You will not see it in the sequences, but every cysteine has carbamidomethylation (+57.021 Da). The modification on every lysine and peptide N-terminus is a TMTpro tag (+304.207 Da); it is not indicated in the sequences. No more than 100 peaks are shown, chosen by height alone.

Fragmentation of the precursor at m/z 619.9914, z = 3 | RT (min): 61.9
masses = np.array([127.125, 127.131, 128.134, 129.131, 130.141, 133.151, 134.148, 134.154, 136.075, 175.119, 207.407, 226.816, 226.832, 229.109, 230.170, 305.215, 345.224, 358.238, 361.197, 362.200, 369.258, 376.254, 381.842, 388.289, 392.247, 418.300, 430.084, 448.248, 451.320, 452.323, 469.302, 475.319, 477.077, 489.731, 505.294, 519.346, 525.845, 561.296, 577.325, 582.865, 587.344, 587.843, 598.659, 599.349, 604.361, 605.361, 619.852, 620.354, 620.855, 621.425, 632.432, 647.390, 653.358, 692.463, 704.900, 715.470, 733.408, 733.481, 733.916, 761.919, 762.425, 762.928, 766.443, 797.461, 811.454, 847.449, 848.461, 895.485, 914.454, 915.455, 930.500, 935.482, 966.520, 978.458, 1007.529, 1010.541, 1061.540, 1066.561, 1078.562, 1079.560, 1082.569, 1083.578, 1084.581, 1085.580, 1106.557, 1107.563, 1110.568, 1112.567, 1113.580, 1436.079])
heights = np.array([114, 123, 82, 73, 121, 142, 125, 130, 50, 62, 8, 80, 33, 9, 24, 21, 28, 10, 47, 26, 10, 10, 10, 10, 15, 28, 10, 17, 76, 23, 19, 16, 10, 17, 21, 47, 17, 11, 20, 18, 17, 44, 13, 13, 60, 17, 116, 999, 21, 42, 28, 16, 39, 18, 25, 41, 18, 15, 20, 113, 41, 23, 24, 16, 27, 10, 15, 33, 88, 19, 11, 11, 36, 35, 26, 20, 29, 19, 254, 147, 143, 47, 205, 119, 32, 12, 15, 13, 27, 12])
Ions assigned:
| m/z | ion |
|---|---|
| 175.12 | y1 +R |
| 978.46 | y8 |
| 489.73 | y8++ |
| 418.30 | b1 +L |
| 519.35 | b2 +T |
| 632.43 | b3 +L |
| 733.48 | b4 +T |
| 914.45 | y8-CH4SO |
| 715.47 | b4-H2O |
| 598.66 | p-CH4SO+++ |
| 305.22 | whole tag |
| 127.13 | reporter ion |
| 127.13 | reporter ion |
| 128.13 | reporter ion |
| 129.13 | reporter ion |
| 130.14 | reporter ion |
| 133.15 | reporter ion |
| 134.15 | reporter ion |
| 134.15 | reporter ion |
| 915.46 | y8-CH4SO iso1 |
Peptide call: LTLTM(+15.99)PETM(+15.99)SIER
Certainty: very likely
Formula: C72[13C]7H137N17[15N]2O27S2 | Backbone bonds with an ion: 6 of 12 | Measured neutral mass: 1856.952 Da | Order not fixed by the main ion series: P6-E12
Further peaks fit a co-eluting peptide: SFNLEAVR [z=2] - y3 345.22, b3 653.36, b4 766.44, y7 848.46, b5 895.49, b6 966.52

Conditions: The proteins had been digested by trypsin. Data were collected on Orbitrap Fusion Lumos.